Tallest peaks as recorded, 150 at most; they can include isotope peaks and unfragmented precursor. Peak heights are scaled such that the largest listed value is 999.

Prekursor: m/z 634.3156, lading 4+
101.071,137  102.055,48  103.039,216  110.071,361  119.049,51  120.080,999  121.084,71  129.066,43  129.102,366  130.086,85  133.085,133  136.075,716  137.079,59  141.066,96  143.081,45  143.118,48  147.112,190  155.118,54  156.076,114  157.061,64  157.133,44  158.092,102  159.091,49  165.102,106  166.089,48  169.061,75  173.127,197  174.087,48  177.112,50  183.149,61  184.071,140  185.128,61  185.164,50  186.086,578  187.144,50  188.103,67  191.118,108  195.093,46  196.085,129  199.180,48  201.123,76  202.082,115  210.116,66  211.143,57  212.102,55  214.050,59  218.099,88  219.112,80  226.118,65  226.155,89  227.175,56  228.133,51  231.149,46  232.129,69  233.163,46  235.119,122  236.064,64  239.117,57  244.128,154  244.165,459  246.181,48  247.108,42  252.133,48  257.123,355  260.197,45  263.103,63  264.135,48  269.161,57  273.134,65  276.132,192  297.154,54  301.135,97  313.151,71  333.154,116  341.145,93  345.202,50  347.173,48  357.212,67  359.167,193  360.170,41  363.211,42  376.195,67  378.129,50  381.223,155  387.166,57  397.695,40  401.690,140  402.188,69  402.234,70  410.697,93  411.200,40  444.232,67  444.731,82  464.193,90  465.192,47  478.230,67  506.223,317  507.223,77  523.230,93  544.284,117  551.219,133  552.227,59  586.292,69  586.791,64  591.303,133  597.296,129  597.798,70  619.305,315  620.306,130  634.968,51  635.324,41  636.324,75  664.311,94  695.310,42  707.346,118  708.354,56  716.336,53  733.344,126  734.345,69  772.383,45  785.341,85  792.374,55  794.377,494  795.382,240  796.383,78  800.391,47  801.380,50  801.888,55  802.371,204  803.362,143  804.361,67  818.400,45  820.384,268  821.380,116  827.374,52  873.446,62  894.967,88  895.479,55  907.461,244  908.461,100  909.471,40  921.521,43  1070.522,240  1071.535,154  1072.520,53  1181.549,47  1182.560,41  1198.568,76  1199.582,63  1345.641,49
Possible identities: {"KDDFINSIANAFQYISYYHPK": "secure"}
Chemical formula: C119H168N28O34; Monoisotopic mass: 2533.2278 Da; Precursor error: +2.2 ppm; Matched intensity: 69%; Backbone bonds with an ion: 16 of 20; Observed mass: 2533.233 Da; Order not shown by the fragments: K1-D2, D3-F4, A9-A11
Assigned peaks:
101.071 → Imm-Q
110.071 → Imm-H
120.080 → Imm-F
121.084 → Imm-F+i
129.102 → y_1-18
130.086 → y_1-17
136.075 → Imm-Y
137.079 → Imm-Y+i
147.112 → y_1
157.133 → internal-IA-28
158.092 → internal-AN-28
173.127 → internal-SI-28
174.087 → internal-NS-28
184.071 → internal-NS-18
185.128 → internal-IA
186.086 → internal-AN
191.118 → y_3^2
201.123 → internal-SI
202.082 → internal-NS
219.112 → internal-AF
226.118 → b_2-18
226.155 → y_2-18
228.133 → internal-IN
235.119 → internal-HP
244.128 → b_2
244.165 → y_2
257.123 → internal-ANA
263.103 → internal-DF
264.135 → y_4-17^2
276.132 → internal-FQ
333.154 → internal-NAF
341.145 → b_3-18
363.211 → y_3-18
378.129 → internal-DDF
381.223 → y_3
397.695 → y_6^2
401.690 → b_7-18^2
402.188 → b_7-18^2+i
410.697 → b_7^2
411.200 → b_7^2+i
464.193 → internal-YYH
465.192 → internal-YYH+i
478.230 → a_4
506.223 → b_4
507.223 → b_4+i
544.284 → y_4
551.219 → internal-SYYH
552.227 → internal-SYYH+i
586.292 → b_11-18^2
586.791 → b_11-18^2+i
619.305 → b_5
620.306 → b_5+i
707.346 → y_5
708.354 → y_5+i
733.344 → b_6
734.345 → b_6+i
792.374 → y_13-18^2
794.377 → y_6
795.382 → y_6+i
796.383 → y_6+2i
801.380 → y_13^2
801.888 → y_13^2+i
802.371 → b_7-18
803.362 → b_7-17
804.361 → b_7-17+i
820.384 → b_7
821.380 → b_7+i
907.461 → y_7
908.461 → y_7+i
909.471 → y_7+2i
1070.522 → y_8
1181.549 → y_9-17
1182.560 → y_9-17+i
1198.568 → y_9
1199.582 → y_9+i
1345.641 → y_10

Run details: Protease: trypsin. Note that the data were acquired on Q Exactive with HCD fragmentation.